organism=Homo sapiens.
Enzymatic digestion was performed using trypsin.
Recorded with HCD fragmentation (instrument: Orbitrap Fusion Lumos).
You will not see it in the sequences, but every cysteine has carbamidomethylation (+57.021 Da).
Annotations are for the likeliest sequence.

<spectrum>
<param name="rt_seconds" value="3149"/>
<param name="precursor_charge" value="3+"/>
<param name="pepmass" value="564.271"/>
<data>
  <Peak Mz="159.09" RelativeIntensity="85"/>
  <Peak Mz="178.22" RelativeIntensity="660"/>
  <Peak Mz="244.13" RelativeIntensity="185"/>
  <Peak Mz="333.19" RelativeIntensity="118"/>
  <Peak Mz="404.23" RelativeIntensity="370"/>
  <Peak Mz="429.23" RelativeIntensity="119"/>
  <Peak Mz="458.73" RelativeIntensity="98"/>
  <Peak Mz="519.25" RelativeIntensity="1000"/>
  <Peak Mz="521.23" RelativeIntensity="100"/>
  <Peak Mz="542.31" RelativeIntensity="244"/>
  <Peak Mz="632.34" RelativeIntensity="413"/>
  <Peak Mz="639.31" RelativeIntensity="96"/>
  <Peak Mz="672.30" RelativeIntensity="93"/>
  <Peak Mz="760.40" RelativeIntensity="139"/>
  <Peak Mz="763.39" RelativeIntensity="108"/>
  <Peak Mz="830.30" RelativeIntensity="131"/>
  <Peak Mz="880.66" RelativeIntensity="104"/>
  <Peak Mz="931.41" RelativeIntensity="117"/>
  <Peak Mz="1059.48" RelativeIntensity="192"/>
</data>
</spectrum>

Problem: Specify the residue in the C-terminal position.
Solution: That is arginine (R).

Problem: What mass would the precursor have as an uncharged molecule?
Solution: (m/z − 1.00728) × 3 = 1689.791 Da.

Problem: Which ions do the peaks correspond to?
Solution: 333.19 -> y3 | 404.23 -> y4 | 519.25 -> y5 | 632.34 -> y6 | 760.40 -> y7 | 429.23 -> b2 | 542.31 -> b3 | 931.41 -> b6 | 1059.48 -> b7 | 521.23 -> b7-18(2+) | 159.09 -> imm W

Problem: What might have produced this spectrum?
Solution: {"K[GG]WLCNDQIDAGTR": "almost certain"}

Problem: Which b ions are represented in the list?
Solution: b2, b3, b6 and b7.

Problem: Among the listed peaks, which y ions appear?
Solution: y3, y4, y5, y6 and y7.

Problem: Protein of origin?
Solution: Protein unc-45 homolog A (UNC45A, Q9H3U1), residues 532 to 544.